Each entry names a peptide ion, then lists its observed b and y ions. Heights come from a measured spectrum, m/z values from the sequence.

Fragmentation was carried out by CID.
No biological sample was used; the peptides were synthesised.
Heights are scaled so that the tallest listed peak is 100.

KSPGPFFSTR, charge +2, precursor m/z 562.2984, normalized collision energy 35
	216.134 / 8 b2
	363.199 / 3 y3
	377.698 / 14 y6++
	406.208 / 8 y7++
	454.735 / 100 y8++
	498.251 / 67 y9++
	510.267 / 5 y4
	657.336 / 3 y5
	754.388 / 11 y6
	811.410 / 10 y7
	908.462 / 85 y8
	995.495 / 31 y9

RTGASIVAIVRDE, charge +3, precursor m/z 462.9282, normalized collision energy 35
	263.087 / 13 y2
	293.669 / 3 b6++
	316.174 / 16 y5++
	343.203 / 40 b7++
	351.693 / 23 y6++
	378.722 / 76 b8++
	401.227 / 18 y7++
	419.188 / 36 y3
	435.264 / 100 b9++
	457.769 / 3 y8++
	473.247 / 2 b5
	484.798 / 25 b10++
	501.285 / 3 y9++
	518.257 / 64 y4
	536.803 / 2 y10++
	562.849 / 50 b11++
	565.314 / 2 y11++
	586.331 / 27 b6
	615.838 / 5 y12++
	620.362 / 16 b12++
	631.341 / 33 y5
	685.399 / 15 b7
	702.378 / 27 y6
	756.436 / 19 b8
	801.446 / 2 y7
	869.520 / 2 b9

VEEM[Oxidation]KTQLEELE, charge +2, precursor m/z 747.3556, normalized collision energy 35
	229.118 / 3 b2
	261.145 / 17 y2
	358.161 / 4 b3
	390.187 / 8 y3
	488.244 / 3 b8++
	505.196 / 8 b4
	519.230 / 16 y4
	552.766 / 9 b9++
	568.779 / 3 y9++
	617.287 / 73 b10++
	632.314 / 18 y5
	633.291 / 44 b5
	673.829 / 100 b11++
	697.821 / 7 y11++
	734.339 / 9 b6
	760.372 / 6 y6
	861.420 / 10 y7
	862.398 / 28 b7
	975.482 / 47 b8
	989.515 / 14 y8
	1104.524 / 50 b9
	1136.550 / 10 y9
	1233.567 / 41 b10
	1265.593 / 11 y10
	1346.651 / 6 b11

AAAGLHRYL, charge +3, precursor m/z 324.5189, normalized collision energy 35
	143.081 / 43 b2
	214.119 / 1 b3
	295.165 / 3 y2
	351.208 / 2 y5++
	379.719 / 10 y6++
	415.238 / 97 y7++
	451.266 / 100 y3
	588.325 / 3 y4

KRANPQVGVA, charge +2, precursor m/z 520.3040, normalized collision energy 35
	189.123 / 1 y2
	345.213 / 2 y4
	348.201 / 2 b6++
	397.735 / 24 b7++
	426.246 / 27 b8++
	470.283 / 9 b4
	475.780 / 100 b9++
	570.325 / 6 y6
	695.395 / 8 b6
	794.463 / 7 b7
	851.485 / 4 b8

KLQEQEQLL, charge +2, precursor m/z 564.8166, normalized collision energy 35
	242.186 / 4 b2
	245.186 / 23 y2
	370.245 / 10 b3
	373.245 / 4 y3
	442.727 / 17 b7++
	499.287 / 100 b4
	502.287 / 7 y4
	627.346 / 11 b5
	630.346 / 4 y5
	756.389 / 11 b6
	759.388 / 7 y6
	884.447 / 54 b7
	887.447 / 4 y7
	997.531 / 20 b8

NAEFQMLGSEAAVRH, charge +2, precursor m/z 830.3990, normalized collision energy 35
	312.178 / 32 y2
	315.130 / 8 b3
	411.246 / 16 y3
	413.712 / 8 y8++
	462.198 / 12 b4
	482.283 / 28 y4
	535.774 / 4 y10++
	553.320 / 40 y5
	590.257 / 12 b5
	599.803 / 12 y11++
	673.338 / 60 y12++
	682.363 / 28 y6
	721.297 / 52 b6
	737.859 / 60 y13++
	752.864 / 48 b14++
	769.395 / 60 y7
	773.378 / 52 y14++
	891.403 / 12 b8
	939.501 / 100 y9
	1070.541 / 84 y10
	1107.478 / 8 b10
	1178.515 / 16 b11
	1198.600 / 20 y11
	1249.552 / 8 b12
	1345.668 / 32 y12
	1348.620 / 20 b13
	1504.721 / 52 b14